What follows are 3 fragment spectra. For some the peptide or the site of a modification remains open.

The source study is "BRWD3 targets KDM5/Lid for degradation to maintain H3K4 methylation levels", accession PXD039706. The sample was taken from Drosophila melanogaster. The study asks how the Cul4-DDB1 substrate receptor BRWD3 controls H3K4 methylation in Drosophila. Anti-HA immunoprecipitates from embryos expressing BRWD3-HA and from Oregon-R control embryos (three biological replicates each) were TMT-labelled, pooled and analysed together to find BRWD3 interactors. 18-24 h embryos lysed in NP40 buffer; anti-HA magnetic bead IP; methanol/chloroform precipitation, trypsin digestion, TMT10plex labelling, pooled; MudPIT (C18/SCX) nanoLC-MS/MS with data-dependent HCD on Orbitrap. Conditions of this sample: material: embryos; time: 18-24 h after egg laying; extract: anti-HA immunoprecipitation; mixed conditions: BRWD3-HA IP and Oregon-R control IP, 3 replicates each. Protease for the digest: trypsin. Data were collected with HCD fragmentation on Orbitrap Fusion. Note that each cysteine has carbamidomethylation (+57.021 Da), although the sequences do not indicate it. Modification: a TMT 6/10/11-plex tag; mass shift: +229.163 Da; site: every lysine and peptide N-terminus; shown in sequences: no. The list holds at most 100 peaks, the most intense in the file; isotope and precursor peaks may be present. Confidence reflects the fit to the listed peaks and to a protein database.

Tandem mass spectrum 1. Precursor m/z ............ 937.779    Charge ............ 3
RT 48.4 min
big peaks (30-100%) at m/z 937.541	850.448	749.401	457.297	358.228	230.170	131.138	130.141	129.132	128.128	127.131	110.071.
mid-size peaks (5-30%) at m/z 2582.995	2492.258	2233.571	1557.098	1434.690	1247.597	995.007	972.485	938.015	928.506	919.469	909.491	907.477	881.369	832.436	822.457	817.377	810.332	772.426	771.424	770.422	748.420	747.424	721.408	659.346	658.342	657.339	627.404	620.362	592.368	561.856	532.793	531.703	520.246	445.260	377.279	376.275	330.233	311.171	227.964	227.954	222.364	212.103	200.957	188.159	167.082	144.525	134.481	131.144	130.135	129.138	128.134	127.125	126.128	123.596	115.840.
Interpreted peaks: no assignments
Candidate: unassigned

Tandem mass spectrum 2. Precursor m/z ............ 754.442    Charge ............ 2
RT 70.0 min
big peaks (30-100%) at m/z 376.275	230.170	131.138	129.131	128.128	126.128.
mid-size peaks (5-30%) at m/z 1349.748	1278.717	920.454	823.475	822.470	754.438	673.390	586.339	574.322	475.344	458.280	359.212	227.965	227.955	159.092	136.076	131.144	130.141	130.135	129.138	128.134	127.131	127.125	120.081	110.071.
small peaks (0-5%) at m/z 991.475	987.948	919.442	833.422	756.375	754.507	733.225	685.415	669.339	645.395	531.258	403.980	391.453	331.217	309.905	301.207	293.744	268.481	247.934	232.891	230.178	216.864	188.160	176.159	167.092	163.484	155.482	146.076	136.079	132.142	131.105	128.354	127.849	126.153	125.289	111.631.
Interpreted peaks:
- y_1, 376.275
- y_2, 475.344
- b_1, 301.207
- b_3, 574.322
- b_4, 673.390
- b_5, 833.422
- b_6, 920.454
- a_4, 645.395
- prec 2+, 754.438
- tag ion, 230.170
- tag reporter, 126.128
- tag reporter, 127.125
- tag reporter, 127.131
- tag reporter, 128.128
- tag reporter, 128.134
- tag reporter, 129.131
- tag reporter, 129.138
- tag reporter, 130.135
- tag reporter, 130.141
- tag reporter, 131.138
- tag reporter, 131.144
- tag reporter isotope, 132.142
Candidate: ACLVCSLVK (fairly high, 95%)
Modified residues: only the fixed ones | Order taken from the database: C2-L3

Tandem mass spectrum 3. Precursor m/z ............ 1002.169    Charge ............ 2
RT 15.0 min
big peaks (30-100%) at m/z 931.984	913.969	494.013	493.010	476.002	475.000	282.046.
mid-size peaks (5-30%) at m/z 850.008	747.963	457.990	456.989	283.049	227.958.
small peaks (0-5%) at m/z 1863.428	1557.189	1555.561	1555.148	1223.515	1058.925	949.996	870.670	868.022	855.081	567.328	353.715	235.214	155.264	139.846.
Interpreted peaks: no assignments
Candidate: none found